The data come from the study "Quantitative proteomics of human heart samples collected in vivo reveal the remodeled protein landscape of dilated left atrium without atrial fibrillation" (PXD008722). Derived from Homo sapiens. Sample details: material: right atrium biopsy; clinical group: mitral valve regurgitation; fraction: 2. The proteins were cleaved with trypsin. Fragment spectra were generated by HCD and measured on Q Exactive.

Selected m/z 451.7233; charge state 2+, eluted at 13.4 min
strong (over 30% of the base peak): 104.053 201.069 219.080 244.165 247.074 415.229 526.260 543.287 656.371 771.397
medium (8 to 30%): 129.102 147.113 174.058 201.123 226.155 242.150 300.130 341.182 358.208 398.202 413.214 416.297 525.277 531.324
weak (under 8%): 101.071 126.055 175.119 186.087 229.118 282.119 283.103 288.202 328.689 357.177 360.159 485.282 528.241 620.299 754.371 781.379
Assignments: 147.113 y1 +K, 244.165 y2 +P, 358.208 y3 +N, 415.229 y4 +G, 543.287 y5 +Q, 656.371 y6 +I, 328.689 y6^2, 771.397 y7 +D, 247.074 b2 +MD, 360.159 b3 +I, 129.102 y1-18, 226.155 y2-18, 341.182 y3-17, 398.202 y4-17, 526.260 y5-17, 754.371 y7-17, 219.080 a2, 186.087 internal-QG, 201.123 internal-DI-28, 229.118 internal-DI, 242.150 internal-IQ, 300.130 internal-QGN, 357.177 internal-DIQ, 413.214 internal-IQGN, 101.071 Q immonium, 104.053 M immonium
Potential peptides:
1. MDIQGNPK | firm, 99%
Modifications: none; Formula: C37H63N11O13S; Precursor mass error: -0.8 ppm; Matched intensity: 83%; Organism: Homo sapiens